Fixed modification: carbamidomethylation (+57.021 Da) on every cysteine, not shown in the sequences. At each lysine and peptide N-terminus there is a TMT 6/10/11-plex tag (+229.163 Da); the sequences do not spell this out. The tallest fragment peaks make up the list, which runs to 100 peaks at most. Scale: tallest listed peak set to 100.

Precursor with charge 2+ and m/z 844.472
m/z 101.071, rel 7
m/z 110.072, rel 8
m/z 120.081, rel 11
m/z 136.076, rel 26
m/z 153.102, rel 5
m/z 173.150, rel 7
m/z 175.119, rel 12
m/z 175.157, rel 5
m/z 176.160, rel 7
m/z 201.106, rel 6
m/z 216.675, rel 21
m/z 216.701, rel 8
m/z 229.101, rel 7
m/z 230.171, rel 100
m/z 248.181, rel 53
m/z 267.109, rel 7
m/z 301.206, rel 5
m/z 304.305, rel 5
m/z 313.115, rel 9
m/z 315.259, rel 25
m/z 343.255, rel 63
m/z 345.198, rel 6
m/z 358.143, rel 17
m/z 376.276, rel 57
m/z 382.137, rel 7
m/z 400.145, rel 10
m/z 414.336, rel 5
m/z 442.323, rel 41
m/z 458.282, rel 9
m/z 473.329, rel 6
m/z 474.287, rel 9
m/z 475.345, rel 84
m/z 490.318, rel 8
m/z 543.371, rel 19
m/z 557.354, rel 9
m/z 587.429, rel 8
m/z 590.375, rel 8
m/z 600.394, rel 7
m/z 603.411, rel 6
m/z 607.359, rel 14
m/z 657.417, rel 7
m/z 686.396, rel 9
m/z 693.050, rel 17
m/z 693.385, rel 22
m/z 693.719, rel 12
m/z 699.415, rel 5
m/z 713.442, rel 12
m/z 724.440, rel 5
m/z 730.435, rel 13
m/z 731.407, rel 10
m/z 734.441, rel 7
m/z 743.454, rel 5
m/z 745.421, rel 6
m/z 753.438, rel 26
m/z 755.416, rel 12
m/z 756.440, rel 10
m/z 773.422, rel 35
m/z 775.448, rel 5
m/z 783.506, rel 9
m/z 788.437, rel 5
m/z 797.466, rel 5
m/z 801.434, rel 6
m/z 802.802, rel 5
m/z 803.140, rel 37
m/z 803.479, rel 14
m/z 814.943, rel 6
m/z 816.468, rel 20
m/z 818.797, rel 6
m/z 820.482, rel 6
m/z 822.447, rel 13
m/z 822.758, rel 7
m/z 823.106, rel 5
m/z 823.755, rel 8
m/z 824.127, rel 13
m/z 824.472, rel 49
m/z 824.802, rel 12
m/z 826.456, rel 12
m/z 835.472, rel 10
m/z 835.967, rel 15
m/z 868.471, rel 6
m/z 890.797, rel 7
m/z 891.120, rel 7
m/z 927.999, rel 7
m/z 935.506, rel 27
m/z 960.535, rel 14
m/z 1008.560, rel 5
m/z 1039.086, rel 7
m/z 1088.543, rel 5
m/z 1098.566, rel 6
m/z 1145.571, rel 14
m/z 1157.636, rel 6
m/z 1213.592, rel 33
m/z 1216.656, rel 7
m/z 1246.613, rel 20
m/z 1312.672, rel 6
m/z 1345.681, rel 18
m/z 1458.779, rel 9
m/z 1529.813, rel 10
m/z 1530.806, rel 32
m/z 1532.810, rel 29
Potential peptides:
  LVTGGYDYDVK	0.99
PTMs: only the fixed ones | Elemental formula: C72[13C]8H124N14[15N]2O23 | Monoisotopic mass: 1686.9234 Da | Share of listed intensity explained: 43% | Bond coverage: 10 of 10 | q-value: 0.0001 | Source protein: WD repeat-containing protein 70 (Wdr70, Q5EB92) | Organism: Rattus norvegicus | Observed mass: 1686.929 Da | Residues the ladder does not order: none
Peaks accounted for: 136.076 [imm. Y], 230.171 [cleaved tag], 315.259 [a1], 343.255 [b1], 376.276 [y1], 414.336 [a2], 442.323 [b2], 475.345 [y2], 543.371 [b3], 590.375 [y3], 600.394 [b4], 657.417 [b5], 753.438 [y4], 820.482 [b6], 835.472 [precursor-H2O^2], 835.967 [precursor-NH3^2], 868.471 [y5], 935.506 [b7], 1088.543 [y7], 1098.566 [b8], 1145.571 [y8], 1213.592 [b9], 1246.613 [y9], 1312.672 [b10], 1345.681 [y10]

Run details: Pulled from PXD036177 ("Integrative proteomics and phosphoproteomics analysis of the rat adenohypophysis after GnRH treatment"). The sample comes from Rattus norvegicus. Recorded for this sample: material: adenohypophysis; multiplexed conditions: negative control and GnRH (gonadorelin) treated. Proteins were cut into peptides with trypsin. Peptides were fragmented with HCD and the spectra were recorded on Q Exactive HF.